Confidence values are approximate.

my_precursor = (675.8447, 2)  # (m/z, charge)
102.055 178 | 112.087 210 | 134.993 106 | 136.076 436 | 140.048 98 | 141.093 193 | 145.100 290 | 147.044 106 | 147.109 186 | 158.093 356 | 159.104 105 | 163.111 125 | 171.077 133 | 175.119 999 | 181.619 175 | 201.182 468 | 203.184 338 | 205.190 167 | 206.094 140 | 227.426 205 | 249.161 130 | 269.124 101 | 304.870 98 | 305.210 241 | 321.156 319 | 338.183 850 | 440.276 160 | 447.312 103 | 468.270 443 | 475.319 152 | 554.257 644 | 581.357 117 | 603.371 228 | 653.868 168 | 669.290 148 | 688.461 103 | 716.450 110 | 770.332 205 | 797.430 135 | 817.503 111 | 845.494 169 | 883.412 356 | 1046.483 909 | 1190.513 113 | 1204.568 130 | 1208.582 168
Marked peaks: 175.119 (y1 +R), 338.183 (y2 +Y), 554.257 (y4 +SE), 669.290 (y5 +D), 770.332 (y6 +T), 883.412 (y7 +L), 468.270 (b1 +[iTRAQ8plex]-Y), 581.357 (b2 +L), 797.430 (b4 +TD), 158.093 (y1-NH3), 321.156 (y2-NH3), 440.276 (a1), 102.055 (immonium E), 112.087 (immonium R-NH3), 136.076 (immonium Y), 305.210 (tag ion)
Peptide matches:
#1 [iTRAQ8plex]-YLTDSEYR [0.99]
Matched intensity: 51%
From protein: Transient receptor potential cation channel subfamily V member 2 (TRPV2, A0A452DVW2)
Neutral mass: 1349.675 Da

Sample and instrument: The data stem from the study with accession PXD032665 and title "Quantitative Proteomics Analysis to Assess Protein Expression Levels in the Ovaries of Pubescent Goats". The sample comes from Capra hircus. The sample: strain: Anhui white goat; material: ovary; itraq mix: prepubertal and pubertal ovaries. Digest: trypsin. Measurements were performed with Q Exactive HF as the instrument.